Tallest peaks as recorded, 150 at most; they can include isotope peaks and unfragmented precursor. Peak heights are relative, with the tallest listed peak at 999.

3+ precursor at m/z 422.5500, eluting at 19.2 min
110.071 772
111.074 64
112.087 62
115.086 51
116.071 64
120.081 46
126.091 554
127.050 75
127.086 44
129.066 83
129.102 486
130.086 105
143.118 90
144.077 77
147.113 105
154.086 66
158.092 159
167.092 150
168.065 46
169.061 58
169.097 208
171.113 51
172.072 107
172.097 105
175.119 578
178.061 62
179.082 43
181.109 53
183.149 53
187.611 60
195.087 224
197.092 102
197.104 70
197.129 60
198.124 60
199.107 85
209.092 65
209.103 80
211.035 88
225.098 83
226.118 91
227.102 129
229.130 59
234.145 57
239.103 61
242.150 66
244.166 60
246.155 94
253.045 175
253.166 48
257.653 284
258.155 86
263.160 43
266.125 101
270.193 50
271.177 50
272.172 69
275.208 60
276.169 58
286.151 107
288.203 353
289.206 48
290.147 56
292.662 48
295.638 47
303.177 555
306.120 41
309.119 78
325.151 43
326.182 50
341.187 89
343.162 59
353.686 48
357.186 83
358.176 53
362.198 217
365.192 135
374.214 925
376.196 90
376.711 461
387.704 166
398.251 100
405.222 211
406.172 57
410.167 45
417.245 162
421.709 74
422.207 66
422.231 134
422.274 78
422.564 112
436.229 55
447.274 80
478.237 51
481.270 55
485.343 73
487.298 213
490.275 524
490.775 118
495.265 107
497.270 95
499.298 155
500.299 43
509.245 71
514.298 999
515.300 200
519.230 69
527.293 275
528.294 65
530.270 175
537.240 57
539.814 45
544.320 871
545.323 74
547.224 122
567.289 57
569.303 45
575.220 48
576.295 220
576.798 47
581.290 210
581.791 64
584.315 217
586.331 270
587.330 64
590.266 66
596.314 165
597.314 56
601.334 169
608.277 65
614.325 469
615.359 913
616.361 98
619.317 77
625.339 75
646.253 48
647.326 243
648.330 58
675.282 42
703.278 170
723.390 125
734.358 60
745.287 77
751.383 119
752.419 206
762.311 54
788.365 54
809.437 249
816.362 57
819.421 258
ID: NGDK(ac)GHAGLAGAR
Assignment confidence: 0.85
Next best: (ac)-NGDKGHAGLAGAR (0.10)
Too few site-determining ions to place the modification firmly.
Modifications: acetylation on K4 | Chemical formula: C51H84N20O18 | Bonds covered: 12 of 12 | Protein: Collagen alpha-2(I) chain (COL1A2, P08123) | Taxon: Homo sapiens
Marked peaks, assuming the first: 110.07: H immonium | 111.07: H immonium iso1 | 112.09: R-17 immonium | 126.09: K(ac)-17 immonium | 129.07: internal AG | 143.12: K(ac) immonium | 144.08: a2 | 158.09: y1-17 | 167.09: internal GH-28 | 171.11: internal GL | 172.07: b2 | 175.12: y1 | 181.11: internal HA-28 | 187.61: y4^2 | 195.09: internal GH | 209.10: internal HA | 229.13: y2-17 | 242.15: internal AGL | 246.16: y2 | 266.13: internal GHA | 286.15: y3-17 | 303.18: y3 | 343.16: internal GDK(ac) | 357.19: y4-17 | 365.19: internal K(ac)GH | 374.21: y4 | 376.71: y8^2 | 405.22: y9^2 | 436.23: internal K(ac)GHA | 487.30: y5 | 490.28: y10^2 | 490.78: y10^2 iso1 | 527.29: y6-17 | 528.29: y6-17 iso1 | 544.32: y6 | 545.32: y6 iso1 | 567.29: y12-18^2 | 576.30: y12^2 | 576.80: y12^2 iso1 | 615.36: y7 | 616.36: y7 iso1 | 752.42: y8 | 762.31: b8-17 | 809.44: y9

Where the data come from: Sample organism: Homo sapiens. Sample details: clinical group: histologically normal; time: adult; material: spinal cord; extract: basic reversed-phase peptide fractionation; method: basic reversed-phase fractionation, LTQ Orbitrap Elite; fraction: 17. Digest: trypsin. Note that fragmentation was by HCD.